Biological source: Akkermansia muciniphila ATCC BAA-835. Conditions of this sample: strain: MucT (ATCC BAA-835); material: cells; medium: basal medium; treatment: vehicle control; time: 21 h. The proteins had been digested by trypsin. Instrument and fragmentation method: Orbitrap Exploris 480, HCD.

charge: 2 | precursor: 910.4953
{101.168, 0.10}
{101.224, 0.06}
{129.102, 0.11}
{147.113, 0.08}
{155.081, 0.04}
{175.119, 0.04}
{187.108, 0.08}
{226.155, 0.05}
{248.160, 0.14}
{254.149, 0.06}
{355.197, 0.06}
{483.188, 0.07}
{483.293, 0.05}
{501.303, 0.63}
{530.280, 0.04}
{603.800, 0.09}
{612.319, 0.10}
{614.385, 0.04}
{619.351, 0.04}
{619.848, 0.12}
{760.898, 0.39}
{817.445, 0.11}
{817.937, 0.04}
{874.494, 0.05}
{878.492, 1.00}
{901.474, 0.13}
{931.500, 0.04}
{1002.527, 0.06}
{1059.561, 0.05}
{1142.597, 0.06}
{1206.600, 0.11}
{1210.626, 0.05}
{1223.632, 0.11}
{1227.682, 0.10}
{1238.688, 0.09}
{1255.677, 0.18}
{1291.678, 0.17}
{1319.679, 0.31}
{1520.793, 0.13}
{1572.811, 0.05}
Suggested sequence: ISFRELANAGM[+15.9949]IPGVTK (confidence 0.99)
Mods: oxidation on M11
Chemical formula: C80H134N22O24S
Theoretical neutral mass: 1818.9662 Da
Explained intensity: 68%
Backbone bonds with an ion: 8 of 16
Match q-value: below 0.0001
Taxon: Akkermansia muciniphila
Precursor neutral mass: 1818.976 Da
Residues the ladder does not order: I1-A7, P13-V15
Labelled peaks: {"147.113": "y1 +K", "248.160": "y2 +T", "501.303": "y5 +PGV", "614.385": "y6 +I", "817.445": "b7", "931.500": "b8 +N", "1002.527": "b9 +A", "1059.561": "b10 +G", "530.280": "b10^2", "1206.600": "b11 +M[+15.9949]", "603.800": "b11^2", "1319.679": "b12 +I", "1572.811": "b15 +PGV", "129.102": "y1-H2O", "483.293": "y5-H2O", "1142.597": "b11-CH4SO", "1255.677": "b12-CH4SO", "1291.678": "a12", "878.492": "parent-CH4SO^2", "901.474": "parent-H2O^2", "254.149": "int(PGV)", "355.197": "int(PGVT)"}